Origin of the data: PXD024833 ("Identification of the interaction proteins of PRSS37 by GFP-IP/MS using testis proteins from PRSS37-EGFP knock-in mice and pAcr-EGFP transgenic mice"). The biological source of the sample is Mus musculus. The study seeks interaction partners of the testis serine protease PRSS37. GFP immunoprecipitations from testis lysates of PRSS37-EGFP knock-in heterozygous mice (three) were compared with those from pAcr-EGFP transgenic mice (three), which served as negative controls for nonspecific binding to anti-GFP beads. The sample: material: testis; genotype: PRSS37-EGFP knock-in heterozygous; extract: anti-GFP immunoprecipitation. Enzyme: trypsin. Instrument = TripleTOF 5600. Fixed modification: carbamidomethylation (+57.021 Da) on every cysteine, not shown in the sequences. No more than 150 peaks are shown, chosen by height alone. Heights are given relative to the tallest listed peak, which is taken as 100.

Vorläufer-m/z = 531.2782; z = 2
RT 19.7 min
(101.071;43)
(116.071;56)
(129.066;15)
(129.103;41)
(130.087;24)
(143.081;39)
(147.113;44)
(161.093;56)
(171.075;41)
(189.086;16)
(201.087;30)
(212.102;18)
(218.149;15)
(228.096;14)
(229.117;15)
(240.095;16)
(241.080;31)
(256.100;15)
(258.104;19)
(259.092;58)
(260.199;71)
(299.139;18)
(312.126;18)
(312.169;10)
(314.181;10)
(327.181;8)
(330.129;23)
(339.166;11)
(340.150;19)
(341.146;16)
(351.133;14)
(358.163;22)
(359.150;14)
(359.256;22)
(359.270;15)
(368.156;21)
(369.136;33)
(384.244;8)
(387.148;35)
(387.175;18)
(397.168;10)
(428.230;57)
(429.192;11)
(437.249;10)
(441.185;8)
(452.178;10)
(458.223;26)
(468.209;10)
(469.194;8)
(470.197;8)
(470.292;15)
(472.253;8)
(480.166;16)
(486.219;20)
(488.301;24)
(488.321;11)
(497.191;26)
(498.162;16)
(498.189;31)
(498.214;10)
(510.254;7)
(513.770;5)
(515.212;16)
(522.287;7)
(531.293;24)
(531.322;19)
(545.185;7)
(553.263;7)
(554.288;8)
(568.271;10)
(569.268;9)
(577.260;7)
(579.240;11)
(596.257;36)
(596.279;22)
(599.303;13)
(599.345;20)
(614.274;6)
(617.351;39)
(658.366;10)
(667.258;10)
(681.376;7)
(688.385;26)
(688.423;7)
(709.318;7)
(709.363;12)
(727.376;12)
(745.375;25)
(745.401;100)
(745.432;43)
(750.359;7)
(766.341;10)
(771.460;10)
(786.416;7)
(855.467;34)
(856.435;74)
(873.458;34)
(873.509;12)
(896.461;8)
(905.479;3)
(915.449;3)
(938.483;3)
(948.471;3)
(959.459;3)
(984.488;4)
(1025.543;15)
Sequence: STQGAEEVLK (prob. 0.99)
Modifications: none | Formula: C44H76N12O18 | Error: +1.7 ppm | Explained intensity: 42% | Bonds covered: 8 of 9 | Residues the ladder does not order: S1-T2
Ion assignments:
745.401  y7
856.435  y8-17
260.199  y2
428.230  y8-18^2
161.093  a2
147.113  y1
101.071  immonium Q
129.103  y1-18
171.075  b2-18
617.351  y5
387.148  internal GAEE
855.467  y8-18
873.458  y8
688.385  y6
130.087  y1-17
488.301  y4
330.129  internal AEE
358.163  internal EEV
599.345  y5-18
340.150  internal EEV-18
299.139  b3-18
189.086  b2
359.270  y3
470.292  y4-18
915.449  b9